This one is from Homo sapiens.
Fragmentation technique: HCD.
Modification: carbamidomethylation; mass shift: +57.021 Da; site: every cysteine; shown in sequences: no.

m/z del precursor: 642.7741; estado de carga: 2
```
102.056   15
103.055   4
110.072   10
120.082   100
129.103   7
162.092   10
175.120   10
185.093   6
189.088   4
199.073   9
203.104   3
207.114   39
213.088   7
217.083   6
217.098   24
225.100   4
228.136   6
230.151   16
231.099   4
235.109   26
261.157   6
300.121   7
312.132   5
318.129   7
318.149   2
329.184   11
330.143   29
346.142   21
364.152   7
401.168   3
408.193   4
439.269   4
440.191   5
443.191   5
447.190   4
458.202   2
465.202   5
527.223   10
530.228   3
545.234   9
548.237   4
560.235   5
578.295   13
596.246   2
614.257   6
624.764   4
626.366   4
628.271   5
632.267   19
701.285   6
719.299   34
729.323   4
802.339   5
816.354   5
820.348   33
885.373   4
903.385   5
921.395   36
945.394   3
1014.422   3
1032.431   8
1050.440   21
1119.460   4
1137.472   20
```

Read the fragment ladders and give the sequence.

With a charge of 2+, the precursor at m/z 642.7741 amounts to 1283.534 Da as a neutral molecule.

y ladder (C-terminus first), start = water + proton (19.018):
y? 330.143: +311.125 = an open gap
y? 458.202: +128.059 = Q
y? 545.234: +87.032 = S
y? 632.267: +87.033 = S
y? 719.299: +87.032 = S
y? 820.348: +101.049 = T
y? 921.395: +101.047 = T
y? 1050.440: +129.045 = tentatively E
y? 1137.472: +87.032 = S
Remaining mass between the last y ion and MH+: 147.07 = F

b-ion series, N-terminus onward, starting at 1.007 (a proton):
b2 235.109: +234.102 = a mass that would fit A + Y, or F + S, or H + P
b3 364.152: +129.043 = tentatively E
b4 465.202: +101.050 = T

Together the steps give FS{129.043}TTSSSQ{311.125}, with each open stretch written as its mass.

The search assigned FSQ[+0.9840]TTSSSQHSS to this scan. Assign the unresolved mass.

- Q[+0.9840]: calculated 129.043, observed 129.043
- HSS: calculated 311.123, observed 311.125
Its calculated mass is 1283.527 Da, and the precursor gives 1283.534.

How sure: 99%
Marked peaks: 330.143 (y3); 458.202 (y4); 545.234 (y5); 632.267 (y6); 719.299 (y7); 820.348 (y8); 921.395 (y9); 1050.440 (y10); 1137.472 (y11); 235.109 (b2); 364.152 (b3); 465.202 (b4); 312.132 (y3-H2O); 440.191 (y4-H2O); 527.223 (y5-H2O); 614.257 (y6-H2O); 701.285 (y7-H2O); 802.339 (y8-H2O); 903.385 (y9-H2O); 1032.431 (y10-H2O); 1119.460 (y11-H2O); 560.235 (y11-H2O^2); 217.098 (b2-H2O); 346.142 (b3-H2O); 447.190 (b4-H2O); 548.237 (b5-H2O); 207.114 (a2); 185.093 (TT-H2O internal); 189.088 (TS internal); 199.073 (SQ[+0.9840]-H2O internal); 203.104 (TT internal); 213.088 (Q[+0.9840]T-H2O internal); 217.083 (SQ[+0.9840] internal); 225.100 (HS internal); 231.099 (Q[+0.9840]T internal); 300.121 (SQ[+0.9840]T-H2O internal); 318.129 (SQ[+0.9840]T internal); 110.072 (immonium H); 120.082 (immonium F)